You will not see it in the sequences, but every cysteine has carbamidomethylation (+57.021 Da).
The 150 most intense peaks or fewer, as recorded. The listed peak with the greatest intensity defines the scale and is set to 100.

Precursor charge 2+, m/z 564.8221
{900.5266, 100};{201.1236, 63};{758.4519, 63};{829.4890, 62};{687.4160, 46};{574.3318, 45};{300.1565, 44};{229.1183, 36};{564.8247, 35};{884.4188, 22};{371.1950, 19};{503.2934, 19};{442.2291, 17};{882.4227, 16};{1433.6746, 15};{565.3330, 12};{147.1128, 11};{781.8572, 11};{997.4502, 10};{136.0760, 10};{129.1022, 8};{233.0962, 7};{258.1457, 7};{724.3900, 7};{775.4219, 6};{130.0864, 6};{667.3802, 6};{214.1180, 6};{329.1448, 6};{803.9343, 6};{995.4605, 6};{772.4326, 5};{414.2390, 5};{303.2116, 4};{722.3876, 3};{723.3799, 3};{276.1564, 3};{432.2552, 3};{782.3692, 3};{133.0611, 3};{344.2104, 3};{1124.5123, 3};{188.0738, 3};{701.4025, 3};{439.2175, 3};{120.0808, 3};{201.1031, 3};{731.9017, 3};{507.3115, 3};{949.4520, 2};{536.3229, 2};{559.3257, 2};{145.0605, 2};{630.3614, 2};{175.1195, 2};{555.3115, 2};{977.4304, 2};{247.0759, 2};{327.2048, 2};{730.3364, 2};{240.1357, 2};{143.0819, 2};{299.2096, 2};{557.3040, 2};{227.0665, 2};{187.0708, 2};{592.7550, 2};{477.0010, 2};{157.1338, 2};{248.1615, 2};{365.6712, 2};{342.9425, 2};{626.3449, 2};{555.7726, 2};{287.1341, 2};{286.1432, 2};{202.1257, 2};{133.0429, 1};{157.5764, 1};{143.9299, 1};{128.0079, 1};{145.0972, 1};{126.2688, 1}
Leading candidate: DIAAALAAERK
Reliability: 0.99
Bond coverage: 10 of 10
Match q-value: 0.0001
Residues the ladder does not order: none
Marked peaks: 129.1022 = y1-H2O | 130.0864 = y1-NH3 | 143.0819 = internal AA | 147.1128 = y1 | 201.1236 = a2 | 202.1257 = a2 iso1 | 214.1180 = internal AAA | 229.1183 = b2 | 300.1565 = b3 | 303.2116 = y2 | 327.2048 = internal IAAA | 344.2104 = y6++ | 371.1950 = b4 | 432.2552 = y3 | 442.2291 = b5 | 503.2934 = y4 | 507.3115 = y10++ | 555.3115 = b6 | 557.3040 = y5-NH3 | 564.8247 = precursor++ | 574.3318 = y5 | 626.3449 = b7 | 687.4160 = y6 | 758.4519 = y7 | 829.4890 = y8 | 900.5266 = y9

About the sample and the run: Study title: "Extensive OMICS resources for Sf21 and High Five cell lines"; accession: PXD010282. The study's record names Spodoptera frugiperda and Trichoplusia ni. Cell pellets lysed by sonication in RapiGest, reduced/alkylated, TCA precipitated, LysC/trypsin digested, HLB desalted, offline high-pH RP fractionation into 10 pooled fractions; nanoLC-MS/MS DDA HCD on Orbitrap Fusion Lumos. Proteolysis was carried out with trypsin. Where isotope peaks gave a fragment's charge, it was converted to its singly charged m/z.